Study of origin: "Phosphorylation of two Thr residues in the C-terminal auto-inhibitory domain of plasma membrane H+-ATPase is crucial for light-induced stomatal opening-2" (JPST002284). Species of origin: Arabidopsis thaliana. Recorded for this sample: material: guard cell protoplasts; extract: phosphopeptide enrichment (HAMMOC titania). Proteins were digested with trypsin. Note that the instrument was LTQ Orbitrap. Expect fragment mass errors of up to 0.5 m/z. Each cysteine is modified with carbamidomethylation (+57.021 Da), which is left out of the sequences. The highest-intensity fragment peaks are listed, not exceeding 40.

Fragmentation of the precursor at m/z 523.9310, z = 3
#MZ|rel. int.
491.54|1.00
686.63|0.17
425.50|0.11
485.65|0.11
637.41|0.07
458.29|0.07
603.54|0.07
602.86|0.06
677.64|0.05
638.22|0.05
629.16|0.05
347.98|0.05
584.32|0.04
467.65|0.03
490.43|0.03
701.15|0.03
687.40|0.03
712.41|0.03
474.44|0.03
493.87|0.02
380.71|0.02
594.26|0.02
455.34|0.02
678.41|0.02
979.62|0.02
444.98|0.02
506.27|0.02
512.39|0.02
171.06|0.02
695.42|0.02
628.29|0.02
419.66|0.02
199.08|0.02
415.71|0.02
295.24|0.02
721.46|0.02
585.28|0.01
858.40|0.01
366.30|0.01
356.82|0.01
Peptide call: VVS[+79.9663]PKPGIQEHNGK
Match confidence: confident, 99%
Other possibilities: n/a
Formula: C65H109N20O23P; Theoretical neutral mass: 1568.7712 Da; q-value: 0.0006; Precursor neutral mass: 1568.771 Da; Order not shown by the fragments: P4-K5, P6-Q9, H11-K14
Fragment ions:
455.34,y4
584.32,y5
979.62,y9
490.43,y9^2+
602.86,y11^2+
686.63,y12^2+
493.87,b9^2+
637.41,y12-H3PO4^2+
425.50,y12-H3PO4^3+
380.71,b8-H3PO4^2+
485.65,b9-NH3^2+ or y13-NH3^3+
491.54,parent-H3PO4^3+
585.28,y5 13C